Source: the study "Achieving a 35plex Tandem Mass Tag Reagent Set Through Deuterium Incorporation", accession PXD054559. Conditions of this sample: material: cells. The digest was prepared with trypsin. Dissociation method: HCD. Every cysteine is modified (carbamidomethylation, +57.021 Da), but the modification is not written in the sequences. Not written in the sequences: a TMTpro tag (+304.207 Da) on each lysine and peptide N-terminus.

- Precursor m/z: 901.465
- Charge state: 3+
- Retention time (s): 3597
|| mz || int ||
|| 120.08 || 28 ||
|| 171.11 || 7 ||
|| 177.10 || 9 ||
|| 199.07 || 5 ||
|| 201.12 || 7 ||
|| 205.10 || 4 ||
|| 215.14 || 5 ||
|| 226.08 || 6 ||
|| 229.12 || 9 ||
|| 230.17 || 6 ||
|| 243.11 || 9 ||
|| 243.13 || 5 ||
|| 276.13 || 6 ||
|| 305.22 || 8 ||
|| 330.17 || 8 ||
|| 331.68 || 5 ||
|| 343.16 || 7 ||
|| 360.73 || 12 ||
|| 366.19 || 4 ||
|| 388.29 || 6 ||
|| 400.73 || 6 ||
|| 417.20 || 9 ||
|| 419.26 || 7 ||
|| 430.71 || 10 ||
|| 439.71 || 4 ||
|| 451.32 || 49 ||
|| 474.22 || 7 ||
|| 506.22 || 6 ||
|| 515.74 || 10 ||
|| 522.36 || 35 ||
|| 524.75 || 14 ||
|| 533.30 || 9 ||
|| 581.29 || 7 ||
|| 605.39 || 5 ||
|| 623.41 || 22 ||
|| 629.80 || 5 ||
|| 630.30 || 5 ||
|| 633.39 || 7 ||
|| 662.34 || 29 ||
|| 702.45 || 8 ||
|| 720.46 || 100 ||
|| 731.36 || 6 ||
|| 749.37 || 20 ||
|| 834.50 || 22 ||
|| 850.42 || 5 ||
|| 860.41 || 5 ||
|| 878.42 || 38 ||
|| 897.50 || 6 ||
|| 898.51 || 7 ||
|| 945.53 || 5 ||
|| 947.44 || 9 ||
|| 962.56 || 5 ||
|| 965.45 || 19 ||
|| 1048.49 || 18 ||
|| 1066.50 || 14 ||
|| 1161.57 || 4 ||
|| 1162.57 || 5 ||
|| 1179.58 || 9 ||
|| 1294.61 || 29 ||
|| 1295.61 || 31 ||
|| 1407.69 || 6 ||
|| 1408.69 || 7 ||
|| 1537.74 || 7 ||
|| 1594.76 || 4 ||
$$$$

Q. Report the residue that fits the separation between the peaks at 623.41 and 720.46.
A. gap=97.05; residue=proline (P); residue mass=97.05

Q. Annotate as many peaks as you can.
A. 720.46 y4, 451.32 y1, 878.42 b5, 522.36 y2, 1295.61 b9 iso1, 1294.61 b9, 662.34 b3, 120.08 Imm-F, 623.41 y3, 834.50 y5, 749.37 b4, 965.45 b6, 1048.49 b7-H2O, 1066.50 b7, 360.73 y4++, 947.44 b6-H2O, 177.10 GF-CO internal, 1179.58 b8, 243.11 QN internal, 417.20 STLD internal, 229.12 LD internal, 533.30 b2, 702.45 y4-H2O, 305.22 whole tag, 330.17 TLD internal, 201.12 LD-CO internal, 1408.69 b10 iso1, 419.26 b1, 731.36 b4-H2O, 276.13 FQ internal, 1407.69 b10, 962.56 y6, 860.41 b5-H2O, 945.53 y6-NH3, 605.39 y3-H2O, 1162.57 b8-H2O iso1, 850.42 a5, 215.14 TL internal, 243.13 LE internal, 205.10 GF internal, 1161.57 b8-H2O

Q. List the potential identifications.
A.
  NNESESTLDLEGFQNPTAK [99%]

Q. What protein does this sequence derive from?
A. Terminal uridylyltransferase 7 (TUT7, Q5VYS8), residues 780 to 798.